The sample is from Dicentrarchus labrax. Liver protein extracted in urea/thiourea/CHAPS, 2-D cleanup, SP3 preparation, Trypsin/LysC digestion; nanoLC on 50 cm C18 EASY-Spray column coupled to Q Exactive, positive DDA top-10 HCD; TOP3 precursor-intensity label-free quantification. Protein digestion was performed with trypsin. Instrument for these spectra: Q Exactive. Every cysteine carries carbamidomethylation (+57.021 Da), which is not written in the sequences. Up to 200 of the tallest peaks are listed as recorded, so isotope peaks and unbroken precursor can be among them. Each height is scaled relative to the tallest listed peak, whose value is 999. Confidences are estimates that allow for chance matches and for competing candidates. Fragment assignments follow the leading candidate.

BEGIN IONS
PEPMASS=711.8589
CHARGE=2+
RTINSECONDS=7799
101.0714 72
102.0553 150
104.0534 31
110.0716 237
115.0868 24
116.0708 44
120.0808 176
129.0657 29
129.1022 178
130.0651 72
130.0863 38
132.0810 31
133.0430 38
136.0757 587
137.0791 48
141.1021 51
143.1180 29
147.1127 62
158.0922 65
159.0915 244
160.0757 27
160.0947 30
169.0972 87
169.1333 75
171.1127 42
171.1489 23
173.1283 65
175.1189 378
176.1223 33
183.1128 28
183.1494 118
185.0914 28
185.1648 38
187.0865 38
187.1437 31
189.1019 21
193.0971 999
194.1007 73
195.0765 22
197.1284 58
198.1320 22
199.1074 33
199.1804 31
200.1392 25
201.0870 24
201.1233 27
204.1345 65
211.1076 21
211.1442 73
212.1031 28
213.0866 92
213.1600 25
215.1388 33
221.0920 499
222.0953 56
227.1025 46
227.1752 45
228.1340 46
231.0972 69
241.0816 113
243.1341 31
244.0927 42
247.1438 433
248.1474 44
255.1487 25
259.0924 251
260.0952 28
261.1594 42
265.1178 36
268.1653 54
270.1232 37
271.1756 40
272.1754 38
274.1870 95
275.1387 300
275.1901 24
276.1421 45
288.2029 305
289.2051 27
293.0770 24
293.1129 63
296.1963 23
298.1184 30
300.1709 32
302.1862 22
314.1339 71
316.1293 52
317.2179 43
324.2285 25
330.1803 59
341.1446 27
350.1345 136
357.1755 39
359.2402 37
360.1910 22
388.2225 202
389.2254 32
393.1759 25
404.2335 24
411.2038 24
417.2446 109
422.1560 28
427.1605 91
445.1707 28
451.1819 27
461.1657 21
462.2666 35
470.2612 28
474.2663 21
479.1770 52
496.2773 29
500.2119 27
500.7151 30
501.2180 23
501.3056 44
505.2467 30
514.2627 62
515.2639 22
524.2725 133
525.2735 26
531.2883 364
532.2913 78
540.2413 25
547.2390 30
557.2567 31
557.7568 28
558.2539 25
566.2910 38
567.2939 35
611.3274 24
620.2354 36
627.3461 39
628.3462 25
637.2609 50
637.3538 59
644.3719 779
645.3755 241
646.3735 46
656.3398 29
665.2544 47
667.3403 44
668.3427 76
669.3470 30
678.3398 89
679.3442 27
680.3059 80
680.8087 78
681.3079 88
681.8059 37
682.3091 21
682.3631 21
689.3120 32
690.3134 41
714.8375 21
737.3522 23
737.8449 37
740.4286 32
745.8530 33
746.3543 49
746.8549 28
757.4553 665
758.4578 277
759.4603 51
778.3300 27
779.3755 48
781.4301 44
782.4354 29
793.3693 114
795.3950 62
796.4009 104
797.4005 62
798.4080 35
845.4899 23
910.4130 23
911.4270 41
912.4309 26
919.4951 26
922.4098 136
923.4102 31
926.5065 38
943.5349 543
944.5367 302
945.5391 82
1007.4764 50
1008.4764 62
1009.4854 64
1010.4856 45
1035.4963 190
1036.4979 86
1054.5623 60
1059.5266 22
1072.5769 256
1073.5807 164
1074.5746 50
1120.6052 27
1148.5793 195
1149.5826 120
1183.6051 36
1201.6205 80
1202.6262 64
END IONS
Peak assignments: y1 175.1189, y2 288.2029, y3 417.2446, y4 531.2883, y5 644.3719, y6 757.4553, y7 943.5349, y8 1072.5769, y9 1201.6205, b2 221.0920, b3 350.1345, b4 479.1770, b5 665.2544, y1-NH3 158.0922, y2-NH3 271.1756, y4-NH3 514.2627, y5-NH3 627.3461, y6-NH3 740.4286, y7-NH3 926.5065, y8-H2O 1054.5623, y9-H2O 1183.6051, b4-H2O 461.1657, a2 193.0971, a4 451.1819, a5 637.2609, int. LL-CO 199.1804, int. LN-CO 200.1392, int. EI-CO 215.1388, int. LL 227.1752, int. LN 228.1340, int. EE-CO 231.0972, int. EE-H2O 241.0816, int. EI 243.1341, int. NE 244.0927, int. EE 259.0924, int. YE-CO 265.1178, int. WL-CO 272.1754, int. YE 293.1129, int. EW-H2O 298.1184, int. WL 300.1709, int. EW 316.1293, int. LNE 357.1755, int. YEE 422.1560, int. EEW-H2O 427.1605, int. EEW 445.1707, int. LLNE 470.2612, int. EEWL 558.2539, E immonium 102.0553, Y immonium 136.0757, W immonium 159.0915, Y immonium isotope 137.0791, W immonium isotope 160.0947, y1 isotope 176.1223, a2 isotope 194.1007, b2 isotope 222.0953, int. EE isotope 260.0952, y2 isotope 289.2051, y4-NH3 isotope 515.2639, y4 isotope 532.2913, y5-NH3 isotope 628.3462, y5 isotope 645.3755, y5 2nd isotope 646.3735, y6 isotope 758.4578, y6 2nd isotope 759.4603, y7 isotope 944.5367, y7 2nd isotope 945.5391, y8 isotope 1073.5807, y8 2nd isotope 1074.5746, y9 isotope 1202.6262
Peptide candidates: {"GYEEWLLNEIR as its M+1 isotope": "90%"}
Formula: C65H96N16O20; Share of listed intensity explained: 57%; Neutral mass: 1421.703 Da (M+1 peak); Order not shown by the fragments: G1-Y2